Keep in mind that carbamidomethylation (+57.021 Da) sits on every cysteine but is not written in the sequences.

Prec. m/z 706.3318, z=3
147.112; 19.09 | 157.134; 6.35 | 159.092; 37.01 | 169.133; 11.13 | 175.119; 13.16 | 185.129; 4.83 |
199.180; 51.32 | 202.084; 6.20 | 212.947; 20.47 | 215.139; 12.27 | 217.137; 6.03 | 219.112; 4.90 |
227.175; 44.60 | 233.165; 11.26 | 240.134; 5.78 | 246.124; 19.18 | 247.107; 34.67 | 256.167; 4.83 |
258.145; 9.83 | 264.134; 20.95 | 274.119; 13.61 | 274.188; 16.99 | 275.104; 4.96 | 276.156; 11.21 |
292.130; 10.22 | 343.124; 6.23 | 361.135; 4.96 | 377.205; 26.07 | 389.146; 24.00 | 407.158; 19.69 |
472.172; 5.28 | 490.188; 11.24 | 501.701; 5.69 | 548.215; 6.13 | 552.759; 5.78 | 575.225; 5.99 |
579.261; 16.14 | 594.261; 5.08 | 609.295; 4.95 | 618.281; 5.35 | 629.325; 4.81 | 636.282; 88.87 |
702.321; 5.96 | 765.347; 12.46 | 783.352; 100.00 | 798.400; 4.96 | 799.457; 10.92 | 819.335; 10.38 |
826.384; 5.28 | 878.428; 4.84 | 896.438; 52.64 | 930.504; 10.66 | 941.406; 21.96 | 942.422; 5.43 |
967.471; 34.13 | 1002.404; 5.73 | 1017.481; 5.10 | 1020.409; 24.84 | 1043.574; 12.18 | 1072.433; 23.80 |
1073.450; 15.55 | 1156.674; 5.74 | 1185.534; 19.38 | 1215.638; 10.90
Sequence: QYDWKDSNLALFGSDTEK [99%]
Modifications: none
Calculated monoisotopic mass: 2115.9749 Da
Explained intensity: 55%
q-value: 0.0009
Order not shown by the fragments: Q1-Y2, W4-L9, S14-D15
What each peak is: 783.352 -> y7, 636.282 -> y6, 896.438 -> y8, 159.092 -> immonium W, 967.471 -> y9, 377.205 -> y3, 1020.409 -> b8-NH3, 389.146 -> b3-H2O, 264.134 -> a2, 407.158 -> b3, 147.112 -> y1, 579.261 -> y5, 274.119 -> b2-H2O, 765.347 -> y7-H2O, 276.156 -> y2, 819.335 -> b6-NH3, 292.130 -> b2, 258.145 -> y2-H2O, 157.134 -> LA-CO internal, 202.084 -> SN internal, 575.225 -> b4-H2O, 618.281 -> y6-H2O, 275.104 -> b2-NH3, 361.135 -> GSDT internal, 609.295 -> y16^3+, 878.428 -> y8-H2O, 185.129 -> LA internal

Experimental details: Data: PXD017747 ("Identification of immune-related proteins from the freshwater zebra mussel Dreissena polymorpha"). This sample is of Dreissena polymorpha origin. The protease used was trypsin. The instrument was Q Exactive HF.